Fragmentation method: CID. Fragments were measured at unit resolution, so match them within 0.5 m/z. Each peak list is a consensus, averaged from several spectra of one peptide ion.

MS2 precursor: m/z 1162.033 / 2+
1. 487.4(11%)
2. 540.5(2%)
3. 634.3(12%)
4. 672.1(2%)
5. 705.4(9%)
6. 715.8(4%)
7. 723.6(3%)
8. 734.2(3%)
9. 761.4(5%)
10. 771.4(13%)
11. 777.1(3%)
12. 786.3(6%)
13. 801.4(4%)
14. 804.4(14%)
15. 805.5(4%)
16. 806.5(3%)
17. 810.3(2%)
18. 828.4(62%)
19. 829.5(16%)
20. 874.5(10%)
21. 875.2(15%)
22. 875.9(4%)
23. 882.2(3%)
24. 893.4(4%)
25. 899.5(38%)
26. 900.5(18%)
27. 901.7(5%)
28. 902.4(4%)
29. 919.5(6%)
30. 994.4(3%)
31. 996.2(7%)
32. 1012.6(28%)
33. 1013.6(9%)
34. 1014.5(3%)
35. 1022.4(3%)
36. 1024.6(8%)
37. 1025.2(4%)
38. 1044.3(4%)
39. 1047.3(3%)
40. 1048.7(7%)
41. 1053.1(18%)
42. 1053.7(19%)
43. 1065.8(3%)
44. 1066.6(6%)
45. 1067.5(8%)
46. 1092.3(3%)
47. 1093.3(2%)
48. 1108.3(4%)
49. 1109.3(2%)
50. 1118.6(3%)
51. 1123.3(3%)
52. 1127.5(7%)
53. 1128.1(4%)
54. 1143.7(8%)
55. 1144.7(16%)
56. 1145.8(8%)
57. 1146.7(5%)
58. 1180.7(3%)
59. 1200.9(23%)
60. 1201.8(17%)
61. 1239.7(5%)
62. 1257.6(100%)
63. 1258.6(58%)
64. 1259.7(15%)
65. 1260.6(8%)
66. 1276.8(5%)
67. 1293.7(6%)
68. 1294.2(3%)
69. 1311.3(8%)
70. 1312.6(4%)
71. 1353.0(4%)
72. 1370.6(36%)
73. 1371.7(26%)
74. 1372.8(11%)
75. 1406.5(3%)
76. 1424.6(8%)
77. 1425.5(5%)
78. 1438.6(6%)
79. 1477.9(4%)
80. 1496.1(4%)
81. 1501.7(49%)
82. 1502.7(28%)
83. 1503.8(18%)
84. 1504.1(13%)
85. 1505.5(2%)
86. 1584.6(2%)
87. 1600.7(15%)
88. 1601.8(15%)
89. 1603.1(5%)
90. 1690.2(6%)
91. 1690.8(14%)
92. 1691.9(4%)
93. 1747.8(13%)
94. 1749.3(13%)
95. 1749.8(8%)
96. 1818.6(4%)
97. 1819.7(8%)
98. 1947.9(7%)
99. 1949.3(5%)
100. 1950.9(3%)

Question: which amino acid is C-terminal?
R (arginine).

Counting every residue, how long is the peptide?
24 residues long.

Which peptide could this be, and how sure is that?
- AFGGGADFVMLGGMLAGHEESGGR | firm, 99%

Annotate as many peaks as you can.
y6 (634.3); y7 (771.4); y8 (828.4); y9 (899.5); y10 (1012.6); y11 (1143.7); y13 (1257.6); y14 (1370.6); y15 (1501.7); y16 (1600.7); y17 (1747.8); y17(2+) (874.5); y21(2+) (1024.6); y22(2+) (1053.1); b11 (1066.6); b13 (1180.7); b15 (1424.6); b20 (1947.9); y5-H2O (487.4); y8-H2O (810.3); y13-H2O (1239.7); b8-H2O (705.4); b9-H2O (804.4); b11-H2O (1048.7); b14-H2O (1293.7); b9-H2O+i (805.5); y8+i (829.5); y9+i (900.5); y10+i (1013.6); y13+i (1258.6); y14+i (1371.7); b15+i (1425.5); y15+i (1502.7); y16+i (1601.8)

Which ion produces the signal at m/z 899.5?
The peak at m/z 899.5 is the ion y9, which here means the last 9 residues (AGHEESGGR), charge 1+.

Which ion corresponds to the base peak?
The identity of the m/z 1257.6 peak is y13: the last 13 residues (GGMLAGHEESGGR), charge 1+.

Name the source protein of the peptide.
GMP reductase (guaC, P60560), residues 231 to 254.

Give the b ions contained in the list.
b11, b13, b15 and b20.